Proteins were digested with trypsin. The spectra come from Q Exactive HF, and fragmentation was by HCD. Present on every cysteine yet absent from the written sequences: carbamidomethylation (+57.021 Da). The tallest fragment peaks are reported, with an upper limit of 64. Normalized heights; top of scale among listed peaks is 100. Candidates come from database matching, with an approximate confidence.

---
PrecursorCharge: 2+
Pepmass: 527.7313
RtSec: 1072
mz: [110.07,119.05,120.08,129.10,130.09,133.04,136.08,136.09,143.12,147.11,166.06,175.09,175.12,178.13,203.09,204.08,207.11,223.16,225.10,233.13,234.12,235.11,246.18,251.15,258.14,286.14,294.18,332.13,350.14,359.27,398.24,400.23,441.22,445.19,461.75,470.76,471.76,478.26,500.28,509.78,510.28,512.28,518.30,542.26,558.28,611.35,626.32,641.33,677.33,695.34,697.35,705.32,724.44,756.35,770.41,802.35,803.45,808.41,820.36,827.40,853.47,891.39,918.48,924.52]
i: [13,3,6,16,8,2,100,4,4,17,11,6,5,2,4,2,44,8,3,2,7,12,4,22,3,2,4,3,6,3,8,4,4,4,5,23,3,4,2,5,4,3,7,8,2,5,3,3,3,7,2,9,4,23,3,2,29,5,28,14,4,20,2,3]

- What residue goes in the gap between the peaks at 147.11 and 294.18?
  Observed difference: 147.07. Matching residue: phenylalanine (F). Residue mass: 147.07.

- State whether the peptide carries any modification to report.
  Yes, it has oxidation on M6.

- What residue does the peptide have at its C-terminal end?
  K (lysine).

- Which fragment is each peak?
  120.08 is imm. F; 129.10 is y(1)-18; 130.09 is y(1)-17; 136.08 is imm. Y; 147.11 is y(1); 207.11 is a(2); 235.11 is b(2); 294.18 is y(2); 332.13 is b(3)-18; 350.14 is b(3); 441.22 is y(3); 478.26 is y(4)-64; 542.26 is y(4); 641.33 is y(5)-64; 705.32 is y(5); 756.35 is y(6)-64; 802.35 is y(6)-18; 820.36 is y(6); 827.40 is y(7)-64; 891.39 is y(7)

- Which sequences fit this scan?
  YADYTM(+15.99)FK (prob. 0.99)

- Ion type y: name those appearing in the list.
  y1, y2, y3, y4, y5, y6 and y7.